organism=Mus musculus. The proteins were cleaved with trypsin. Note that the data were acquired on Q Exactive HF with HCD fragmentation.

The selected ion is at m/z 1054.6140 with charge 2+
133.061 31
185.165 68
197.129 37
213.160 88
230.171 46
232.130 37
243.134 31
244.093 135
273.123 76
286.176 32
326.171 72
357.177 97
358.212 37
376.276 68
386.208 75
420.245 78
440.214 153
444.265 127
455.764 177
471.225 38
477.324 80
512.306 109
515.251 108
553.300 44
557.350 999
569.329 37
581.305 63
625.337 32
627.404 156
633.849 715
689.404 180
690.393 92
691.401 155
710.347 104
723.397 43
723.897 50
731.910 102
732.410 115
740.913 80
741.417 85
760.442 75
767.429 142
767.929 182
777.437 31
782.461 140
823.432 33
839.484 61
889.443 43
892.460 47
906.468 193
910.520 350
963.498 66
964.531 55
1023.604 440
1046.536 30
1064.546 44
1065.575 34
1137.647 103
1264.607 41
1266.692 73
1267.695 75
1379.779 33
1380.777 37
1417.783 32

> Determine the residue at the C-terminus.
N = asparagine.

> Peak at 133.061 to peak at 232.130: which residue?
The step is 99.069; valine (V) has residue mass 99.068 and matches it.

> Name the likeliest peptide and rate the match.
[+229.1629]-DVIPQGAINELTALVLVN
Match confidence: secure

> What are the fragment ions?
133.061: y1 | 230.171: cleaved tag | 232.130: y2 | 286.176: int(LTA) | 357.177: int(INE) | 444.265: b2 | 557.350: b3 | 581.305: int(PQGAIN) | 782.461: b5 | 839.484: b6 | 910.520: b7 | 1023.604: b8 | 1137.647: b9 | 1266.692: b10 | 1267.695: b10 M+1 | 1379.779: b11 | 1380.777: b11 M+1

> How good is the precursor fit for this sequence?
The computed m/z is 1054.6119; the error is therefore +2.0 ppm.

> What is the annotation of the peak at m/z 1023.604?
The ion b8 gives the peak at m/z 1023.604; it corresponds to the first 8 residues (DVIPQGAI), charge 1+.